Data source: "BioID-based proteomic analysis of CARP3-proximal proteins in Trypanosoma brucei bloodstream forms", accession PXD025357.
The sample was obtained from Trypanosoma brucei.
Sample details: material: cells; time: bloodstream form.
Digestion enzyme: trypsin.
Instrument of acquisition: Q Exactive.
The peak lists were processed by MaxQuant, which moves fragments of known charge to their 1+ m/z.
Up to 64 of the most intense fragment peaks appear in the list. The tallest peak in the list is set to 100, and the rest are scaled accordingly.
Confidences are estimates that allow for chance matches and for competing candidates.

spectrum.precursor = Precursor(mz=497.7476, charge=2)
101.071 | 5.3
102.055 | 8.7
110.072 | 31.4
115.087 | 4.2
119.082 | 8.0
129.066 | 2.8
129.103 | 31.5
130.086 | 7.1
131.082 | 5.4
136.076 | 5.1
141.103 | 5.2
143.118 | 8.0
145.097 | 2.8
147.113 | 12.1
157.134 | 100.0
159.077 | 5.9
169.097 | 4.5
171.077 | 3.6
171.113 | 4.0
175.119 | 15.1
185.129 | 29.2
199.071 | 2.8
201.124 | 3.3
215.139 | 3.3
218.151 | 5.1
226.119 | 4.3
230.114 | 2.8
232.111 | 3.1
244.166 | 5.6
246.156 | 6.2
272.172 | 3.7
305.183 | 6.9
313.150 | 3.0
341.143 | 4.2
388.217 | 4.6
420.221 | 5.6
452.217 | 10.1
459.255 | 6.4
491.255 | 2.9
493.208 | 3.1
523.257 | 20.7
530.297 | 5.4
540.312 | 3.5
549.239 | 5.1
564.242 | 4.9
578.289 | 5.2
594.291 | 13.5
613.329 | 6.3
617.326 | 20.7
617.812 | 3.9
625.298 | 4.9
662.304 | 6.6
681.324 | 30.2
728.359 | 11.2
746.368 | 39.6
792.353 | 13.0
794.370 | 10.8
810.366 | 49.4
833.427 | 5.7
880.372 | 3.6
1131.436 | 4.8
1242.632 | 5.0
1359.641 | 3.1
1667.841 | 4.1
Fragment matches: 102.06 imm. E; 129.10 y(1)-H2O; 130.09 y(1)-NH3; 131.08 int. SA-CO; 147.11 y(1); 157.13 a(2); 159.08 int. SA; 185.13 b(2); 201.12 y(2)-NH3; 218.15 y(2); 230.11 int. SAA; 305.18 y(3); 388.22 y(4)-CH4SO; 452.22 y(4); 459.26 y(5)-CH4SO; 523.26 y(5); 530.30 y(6)-CH4SO; 594.29 y(6); 617.33 y(7)-CH4SO; 681.32 y(7); 746.37 y(8)-CH4SO; 792.35 y(8)-H2O; 810.37 y(8)
Candidate peptides:
1. AIESAAM[Oxidation]SAK (prob. 99%)
Share of listed intensity explained: 65%; Backbone bonds with an ion: 8 of 9; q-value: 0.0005; Protein match: non-specific serine/threonine protein kinase (Tb03.3K10.210, Q57V67); Protein positions: 50-59; Neutral mass: 993.481 Da; Order not shown by the fragments: A1-I2